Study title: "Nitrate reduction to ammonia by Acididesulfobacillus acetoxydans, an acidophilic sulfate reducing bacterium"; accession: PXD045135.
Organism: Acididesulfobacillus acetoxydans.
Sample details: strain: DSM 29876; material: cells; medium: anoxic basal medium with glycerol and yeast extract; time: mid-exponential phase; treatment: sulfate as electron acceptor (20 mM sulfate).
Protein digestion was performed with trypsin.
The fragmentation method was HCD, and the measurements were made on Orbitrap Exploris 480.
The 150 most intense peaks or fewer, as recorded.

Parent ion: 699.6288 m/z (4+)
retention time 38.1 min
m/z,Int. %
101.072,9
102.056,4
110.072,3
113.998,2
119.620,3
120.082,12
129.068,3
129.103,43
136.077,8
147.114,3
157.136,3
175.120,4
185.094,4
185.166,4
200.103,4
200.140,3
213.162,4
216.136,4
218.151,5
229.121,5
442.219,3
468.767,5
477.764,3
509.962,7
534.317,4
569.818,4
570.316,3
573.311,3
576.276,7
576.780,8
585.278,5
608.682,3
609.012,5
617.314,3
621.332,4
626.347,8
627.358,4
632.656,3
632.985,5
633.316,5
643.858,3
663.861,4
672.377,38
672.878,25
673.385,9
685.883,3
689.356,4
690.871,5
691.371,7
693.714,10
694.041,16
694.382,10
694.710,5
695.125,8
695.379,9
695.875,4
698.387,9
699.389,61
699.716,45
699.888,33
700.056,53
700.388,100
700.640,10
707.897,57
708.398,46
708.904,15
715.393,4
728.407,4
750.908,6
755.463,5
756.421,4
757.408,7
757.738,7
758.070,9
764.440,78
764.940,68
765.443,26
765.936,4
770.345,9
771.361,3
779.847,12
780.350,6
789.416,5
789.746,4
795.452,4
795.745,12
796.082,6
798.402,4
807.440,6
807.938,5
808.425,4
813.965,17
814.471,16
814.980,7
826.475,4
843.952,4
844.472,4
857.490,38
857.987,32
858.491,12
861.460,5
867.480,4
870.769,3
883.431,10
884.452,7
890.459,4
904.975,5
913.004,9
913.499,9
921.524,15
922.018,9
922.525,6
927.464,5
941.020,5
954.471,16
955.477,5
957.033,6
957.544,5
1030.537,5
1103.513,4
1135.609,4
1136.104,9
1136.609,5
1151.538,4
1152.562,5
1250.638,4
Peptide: SKYFEDLAQSVIAGQQERVKELTR - very strong
PTMs: none
Mass error: +8.8 ppm
Backbone bonds with an ion: 12 of 23
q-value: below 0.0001
Protein: Cobalamin (Vitamin B12)-binding domain protein (DEACI_1265, A0A8S0WF24)
Protein positions: 2-25
Observed mass: 2794.486 Da
Assigned peaks: 764.440 is y13++ | 764.940 is y13++ 13C | 707.897 is y12++ | 708.398 is y12++ 13C | 672.377 is y11++ | 857.490 is y15++ | 857.987 is y15++ 13C | 765.443 is y13++ 13C2 | 672.878 is y11++ 13C | 813.965 is y14++ | 954.471 is b8+ | 814.471 is y14++ 13C | 921.524 is y16++ | 708.904 is y12++ 13C2 | 120.082 is imm F | 858.491 is y15++ 13C2 | 883.431 is b7+ | 695.379 is prec-H2O++++ 13C | 1136.104 is y20++ 13C | 913.499 is y16-NH3++ 13C | 673.385 is y11++ 13C2 | 101.072 is imm Q | 770.345 is b6+ | 922.018 is y16++ 13C | 913.004 is y16-NH3++ | 758.070 is y20+++ 13C2 | 136.077 is imm Y | 576.780 is b10-H2O++ 13C | 695.125 is prec-H2O++++ | 691.371 is b12++ | 757.408 is y20+++ | 814.980 is y14++ 13C2 | 576.276 is b10-H2O++ | 757.738 is y20+++ 13C | 509.962 is y13+++ | 957.033 is y17++ | 922.525 is y16++ 13C2 | 1136.609 is y20++ 13C2 | 229.121 is DL internal | 585.278 is b10++ | 955.477 is b8+ 13C | 216.136 is b2+ | 1135.609 is y20++ | 185.166 is VI-CO internal | 1151.538 is b10-H2O+ | 663.861 is y11-NH3++ | 1250.638 is b11-H2O+ | 102.056 is imm E | 200.103 is AQ internal | 213.162 is VI internal | 175.120 is y1+ | 129.068 is AG internal | 643.858 is y10++ | 442.219 is b7++